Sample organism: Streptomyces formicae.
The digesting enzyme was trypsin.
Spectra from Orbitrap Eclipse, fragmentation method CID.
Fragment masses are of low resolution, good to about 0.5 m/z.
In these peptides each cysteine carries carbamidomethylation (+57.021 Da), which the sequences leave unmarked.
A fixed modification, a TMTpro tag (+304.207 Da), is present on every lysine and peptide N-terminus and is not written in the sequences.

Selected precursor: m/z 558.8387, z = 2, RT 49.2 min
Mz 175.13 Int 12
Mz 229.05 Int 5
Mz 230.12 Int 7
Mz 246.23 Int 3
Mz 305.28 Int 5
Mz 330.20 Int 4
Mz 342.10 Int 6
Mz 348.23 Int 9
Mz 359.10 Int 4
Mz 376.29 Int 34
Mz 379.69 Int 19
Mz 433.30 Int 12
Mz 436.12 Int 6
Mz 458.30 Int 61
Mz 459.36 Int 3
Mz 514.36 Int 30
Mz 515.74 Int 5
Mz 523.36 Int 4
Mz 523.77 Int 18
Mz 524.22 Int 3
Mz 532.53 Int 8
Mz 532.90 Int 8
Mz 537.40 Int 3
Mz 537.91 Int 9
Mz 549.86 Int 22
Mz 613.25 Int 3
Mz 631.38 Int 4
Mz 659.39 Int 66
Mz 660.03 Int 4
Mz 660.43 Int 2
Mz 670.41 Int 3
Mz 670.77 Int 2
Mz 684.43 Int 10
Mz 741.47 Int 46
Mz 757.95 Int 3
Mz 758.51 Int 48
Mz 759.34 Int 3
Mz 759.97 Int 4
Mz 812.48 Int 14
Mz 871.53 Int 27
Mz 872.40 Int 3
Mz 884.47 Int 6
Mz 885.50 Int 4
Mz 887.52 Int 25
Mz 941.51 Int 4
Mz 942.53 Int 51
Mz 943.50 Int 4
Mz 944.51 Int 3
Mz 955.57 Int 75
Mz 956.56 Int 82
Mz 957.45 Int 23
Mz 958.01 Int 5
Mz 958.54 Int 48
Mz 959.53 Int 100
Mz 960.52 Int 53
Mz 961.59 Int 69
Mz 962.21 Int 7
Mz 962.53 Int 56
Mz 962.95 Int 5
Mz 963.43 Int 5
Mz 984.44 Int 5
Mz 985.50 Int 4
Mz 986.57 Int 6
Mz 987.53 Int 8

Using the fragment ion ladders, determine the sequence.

Since the precursor at m/z 558.8387 has charge 2+, its neutral mass is 1115.663 Da.

In the y series, reading runs from the C-terminus and begins at water plus a proton (19.018):
y1 175.13: +156.11 = R
y2 246.23: +71.10 = A
y4 458.30: +212.07 = possibly D + P, or L/I + V
y6 684.43: +226.13 = possibly E + P, or L/I + L/I
y7 741.47: +57.04 = G
The last y ion falls 375.20 short of MH+, which corresponds to A with the terminal +304.21

b series | from N-terminus | start H+ (1.007):
b1 376.29: +375.28 = A with the terminal +304.21
b2 433.30: +57.01 = G
b4 659.39: +226.09 = possibly E + P, or L/I + L/I
b5 758.51: +99.12 = V
b6 871.53: +113.02 = L/I
b7 942.53: +71.00 = A
Remainder from the last b ion to MH+ minus water: 156.13 = R

These singly charged ions give only part of the sequence: AG[gap 226.09]VLAR. Leu and Ile weigh the same, so both are written L.

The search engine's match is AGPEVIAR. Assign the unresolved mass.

226.09 = PE (calculated 226.095)
Whole peptide: calculated 1115.662 Da, measured 1115.663.

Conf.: 0.99
Peak assignments: 175.13: y1, 246.23: y2, 458.30: y4, 684.43: y6, 741.47: y7, 376.29: b1, 433.30: b2, 659.39: b4, 758.51: b5, 871.53: b6, 942.53: b7, 229.05: y2-NH3, 348.23: a1, 631.38: a4, 549.86: precursor-H2O 2+, 459.36: y4 isotope, 759.34: b5 isotope, 872.40: b6 isotope, 943.50: b7 isotope